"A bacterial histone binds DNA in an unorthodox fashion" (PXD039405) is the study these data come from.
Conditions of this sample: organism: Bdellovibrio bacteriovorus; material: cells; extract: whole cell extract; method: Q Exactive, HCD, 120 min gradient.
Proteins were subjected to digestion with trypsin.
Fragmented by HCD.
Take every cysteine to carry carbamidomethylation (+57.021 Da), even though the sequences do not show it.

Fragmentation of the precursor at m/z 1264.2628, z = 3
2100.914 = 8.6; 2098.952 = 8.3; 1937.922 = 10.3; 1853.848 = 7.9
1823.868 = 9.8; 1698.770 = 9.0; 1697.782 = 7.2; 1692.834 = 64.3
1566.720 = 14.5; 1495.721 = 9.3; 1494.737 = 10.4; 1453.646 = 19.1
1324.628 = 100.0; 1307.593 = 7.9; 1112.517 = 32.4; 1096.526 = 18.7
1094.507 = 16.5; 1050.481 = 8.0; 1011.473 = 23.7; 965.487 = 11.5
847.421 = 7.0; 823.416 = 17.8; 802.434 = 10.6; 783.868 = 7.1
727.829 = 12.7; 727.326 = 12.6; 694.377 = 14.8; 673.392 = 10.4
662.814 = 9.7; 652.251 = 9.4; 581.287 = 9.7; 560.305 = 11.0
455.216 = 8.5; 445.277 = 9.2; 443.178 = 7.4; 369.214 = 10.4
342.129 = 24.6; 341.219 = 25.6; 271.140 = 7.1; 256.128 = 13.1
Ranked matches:
- ALMQHLEGMTPDEIMGVNMPTGIPMMYELDANLK (confidence 99%)
Modified residues: none | Elemental formula: C163H264N40O51S6 | Precursor mass error: +1.2 ppm | Intensity explained: 89% | Protein: 2,3-bisphosphoglycerate-dependent phosphoglycerate mutase (gpmA, Q6MJP3) | Residues: 188-221 | Observed mass: 3789.767 Da | Stretches of unproven order: A1-H5, G8-M9, P11-D12, G16-V17, P20-T21, G22-M25, A31-K34
Fragment assignments:
| m/z | ion |
|---|---|
| 445.277 | y4 |
| 560.305 | y5 |
| 673.392 | y6 |
| 802.434 | y7 |
| 965.487 | y8 |
| 1096.526 | y9 |
| 1494.737 | y13 |
| 1692.834 | y15 |
| 1823.868 | y16 |
| 1937.922 | y17 |
| 581.287 | b5 |
| 694.377 | b6 |
| 823.416 | b7 |
| 1011.473 | b9 |
| 1112.517 | b10 |
| 1324.628 | b12 |
| 662.814 | b12++ |
| 1453.646 | b13 |
| 727.326 | b13++ |
| 1566.720 | b14 |
| 783.868 | b14++ |
| 1697.782 | b15 |
| 1853.848 | b17 |
| 2098.952 | b19 |
| 1094.507 | b10-H2O |
| 1307.593 | b12-NH3 |
| 256.128 | PTG internal |
| 271.140 | GVN internal |
| 342.129 | PDE internal |
| 369.214 | PTGI internal |
| 443.178 | TPDE internal |
| 455.216 | PDEI internal |
| 652.251 | PMMYE internal |
| 727.829 | b13++ 13C |